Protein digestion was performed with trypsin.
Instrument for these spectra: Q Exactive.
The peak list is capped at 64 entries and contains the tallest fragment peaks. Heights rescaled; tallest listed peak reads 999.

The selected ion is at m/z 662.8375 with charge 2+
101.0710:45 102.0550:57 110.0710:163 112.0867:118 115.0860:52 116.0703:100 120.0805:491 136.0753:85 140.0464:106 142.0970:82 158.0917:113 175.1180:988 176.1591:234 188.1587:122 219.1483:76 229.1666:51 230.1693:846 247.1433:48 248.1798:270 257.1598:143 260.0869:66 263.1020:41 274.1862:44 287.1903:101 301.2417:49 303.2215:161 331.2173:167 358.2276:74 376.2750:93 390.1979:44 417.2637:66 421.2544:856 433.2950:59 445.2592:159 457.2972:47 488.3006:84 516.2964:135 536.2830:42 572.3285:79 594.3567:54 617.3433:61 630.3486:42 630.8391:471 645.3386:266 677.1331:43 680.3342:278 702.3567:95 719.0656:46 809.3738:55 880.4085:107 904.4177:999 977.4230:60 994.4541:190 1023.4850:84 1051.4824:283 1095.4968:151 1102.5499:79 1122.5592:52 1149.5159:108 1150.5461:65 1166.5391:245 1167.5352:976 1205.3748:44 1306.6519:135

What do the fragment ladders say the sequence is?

For the precursor at m/z 662.8375 in charge state 2+, the neutral mass is 1323.660 Da.

Beginning at water plus a proton (19.018), read the y ions from the C-terminus:
y1 175.1180: +156.1002 = R
y2 274.1862: +99.0682 = V
y3 421.2544: +147.0682 = F
y4 536.2830: +115.0286 = D
y6 680.3342: +144.0512 = possibly G + S
y7 809.3738: +129.0396 = E
y8 880.4085: +71.0347 = A
y9 994.4541: +114.0456 = N
Going from the last y ion to the whole peptide (MH+): 330.21 = T with the terminal +229.16

b ladder (N-terminus first), start = proton (1.007):
b1 331.2173: +330.2100 = T with the terminal +229.16
b2 445.2592: +114.0419 = N
b3 516.2964: +71.0372 = A
b4 645.3386: +129.0422 = E
b5 702.3567: +57.0181 = G
b7 904.4177: +202.0610 = possibly A + M, or D + S
b8 1051.4824: +147.0647 = F
b9 1150.5461: +99.0637 = V
What is left from the last b ion to MH+ less water: 156.11 = R

b 702.3567 plus y 536.2830 differs from the neutral mass plus two protons by 87.04 = S

[TMT6plex]-TNAEGSDFVR is the matched peptide, and its calculated mass is 1323.662 Da.

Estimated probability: 99%
Peak annotations: 904.4177: b7, 175.1180: y1, 421.2544: y3, 230.1693: intact tag, 120.0805: F immonium, 1051.4824: b8, 680.3342: y6, 645.3386: b4, 994.4541: y9, 331.2173: b1, 303.2215: a1, 445.2592: b2, 257.1598: y2-NH3, 516.2964: b3, 112.0867: R-NH3 immonium, 158.0917: y1-NH3, 880.4085: y8, 702.3567: b5, 488.3006: a3, 1023.4850: a8, 219.1483: int. FV-CO, 260.0869: int. GSD, 417.2637: a2, 1150.5461: b9, 617.3433: a4, 977.4230: y9-NH3, 102.0550: E immonium, 809.3738: y7, 1122.5592: a9, 247.1433: int. FV, 274.1862: y2, 536.2830: y4, 263.1020: int. DF